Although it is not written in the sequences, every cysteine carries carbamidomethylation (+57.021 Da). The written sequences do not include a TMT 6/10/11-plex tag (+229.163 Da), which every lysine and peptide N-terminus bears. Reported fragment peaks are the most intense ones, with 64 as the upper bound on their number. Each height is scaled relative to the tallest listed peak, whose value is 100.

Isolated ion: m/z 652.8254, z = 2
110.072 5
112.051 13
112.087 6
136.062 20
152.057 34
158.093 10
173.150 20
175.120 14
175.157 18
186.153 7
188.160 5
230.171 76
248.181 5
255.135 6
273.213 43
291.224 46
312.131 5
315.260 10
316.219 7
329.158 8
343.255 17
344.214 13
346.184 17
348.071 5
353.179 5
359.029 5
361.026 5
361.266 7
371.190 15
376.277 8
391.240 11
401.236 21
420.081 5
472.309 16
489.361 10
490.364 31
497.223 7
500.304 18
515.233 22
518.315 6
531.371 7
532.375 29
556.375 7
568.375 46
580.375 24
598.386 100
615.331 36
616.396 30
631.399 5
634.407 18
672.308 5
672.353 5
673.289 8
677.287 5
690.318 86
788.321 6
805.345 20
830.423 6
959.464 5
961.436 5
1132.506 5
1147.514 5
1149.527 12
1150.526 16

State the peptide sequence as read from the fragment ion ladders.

The precursor appears at m/z 652.8254 with charge 2+; its neutral mass is 1303.636 Da.

y ions read from the C-terminal end; the starting point is water plus a proton (19.018):
y1 175.120: +156.102 = R
y3 346.184: +171.064 = perhaps G + N (order unknown)
y? 690.318: +344.134 = an unassigned stretch
y? 805.345: +115.027 = maybe D
y? 961.436: +156.091 = perhaps R, or G + V (order unknown)
Final y -> MH+: 343.21 = N with the terminal +229.16

b series, read from the N-terminus, beginning at a proton (1.007):
b1 344.214: +343.207 = N with the terminal +229.16
b2 401.236: +57.022 = G
b3 500.304: +99.068 = V
b4 615.331: +115.027 = maybe D
b5 672.353: +57.022 = G
b7 830.423: +158.070 = perhaps A + S, or G + T (order unknown)
b8 959.464: +129.041 = E
Beyond the last b ion, up to the whole peptide (MH+, less water): 327.17 = an unassigned stretch

Sequence with mass gaps: NGV(115.027 Da)G(158.070 Da)E(171.064 Da)R.

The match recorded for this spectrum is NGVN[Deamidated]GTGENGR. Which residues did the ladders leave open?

N[Deamidated] accounts for the 115.027 gap (calc. 115.027).
TG accounts for the 158.070 gap (calc. 158.069).
NG accounts for the 171.064 gap (calc. 171.064).
Total: 1303.632 Da calculated, 1303.636 Da from the precursor.

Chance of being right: 99%
Peaks accounted for:
y(1): 175.120
y(3): 346.184
y(7): 690.318
y(8): 805.345
y(10): 961.436
b(1): 344.214
b(2): 401.236
b(3): 500.304
b(4): 615.331
b(5): 672.353
b(7): 830.423
b(8): 959.464
y(1)-NH3: 158.093
y(3)-NH3: 329.158
y(7)-H2O: 672.308
y(7)-NH3: 673.289
y(8)-NH3: 788.321
a(1): 316.219
a(3): 472.309
imm R-NH3: 112.087
intact tag: 230.171